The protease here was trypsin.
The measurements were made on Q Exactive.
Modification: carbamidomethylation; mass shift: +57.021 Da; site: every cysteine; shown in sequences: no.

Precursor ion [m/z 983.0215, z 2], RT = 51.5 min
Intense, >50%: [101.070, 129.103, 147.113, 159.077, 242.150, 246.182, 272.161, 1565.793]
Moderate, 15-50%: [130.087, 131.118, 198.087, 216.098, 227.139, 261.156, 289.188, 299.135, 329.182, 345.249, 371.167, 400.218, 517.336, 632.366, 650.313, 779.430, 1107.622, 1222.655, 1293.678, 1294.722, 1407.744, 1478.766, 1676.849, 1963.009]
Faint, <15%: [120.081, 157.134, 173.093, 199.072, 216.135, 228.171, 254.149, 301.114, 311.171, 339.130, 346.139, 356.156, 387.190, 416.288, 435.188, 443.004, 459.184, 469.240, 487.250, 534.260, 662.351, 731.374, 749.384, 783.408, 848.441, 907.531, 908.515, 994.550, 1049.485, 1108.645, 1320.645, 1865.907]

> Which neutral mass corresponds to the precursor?
It is 1964.028 Da, since (m/z − 1.00728) × 2 gives that value.

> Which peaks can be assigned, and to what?
147.11 is y1 +K; 246.18 is y2 +V; 345.25 is y3 +V; 416.29 is y4 +A; 517.34 is y5 +T; 632.37 is y6 +D; 779.43 is y7 +F; 907.53 is y8 +K; 994.55 is y9 +S; 1107.62 is y10 +L; 1222.66 is y11 +D; 1407.74 is y13 +NA; 1478.77 is y14 +A; 1565.79 is y15 +S; 783.41 is y15^2+; 159.08 is b2 +SA; 272.16 is b3 +L; 400.22 is b4 +Q; 487.25 is b5 +S; 129.10 is y1-H2O; 130.09 is y1-NH3; 228.17 is y2-H2O; 731.37 is y14-NH3^2+; 1676.85 is y16-NH3; 254.15 is b3-H2O; 469.24 is b5-H2O; 173.09 is int TA; 198.09 is int QS-H2O; 216.10 is int QS; 216.14 is int SK; 242.15 is int LQ; 301.11 is int NAD; 311.17 is int LQS-H2O; 329.18 is int LQS; 435.19 is int FDTA; 101.07 is imm(Q); 120.08 is imm(F)

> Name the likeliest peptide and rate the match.
SALQSANADLSKFDTAVVK
Probability correct: 99%
Competing matches: none in contention

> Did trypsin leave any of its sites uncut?
1 missed, following K12.

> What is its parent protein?
Urocanate reductase (FUT82_06015, A0AAE6ISU1, Treponema phagedenis), residues 104 to 122 (other genes whose proteins hold it: 1).

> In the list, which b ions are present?
b2, b3, b4 and b5.

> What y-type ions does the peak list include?
y1, y2, y3, y4, y5, y6, y7, y8, y9, y10, y11, y13, y14 and y15.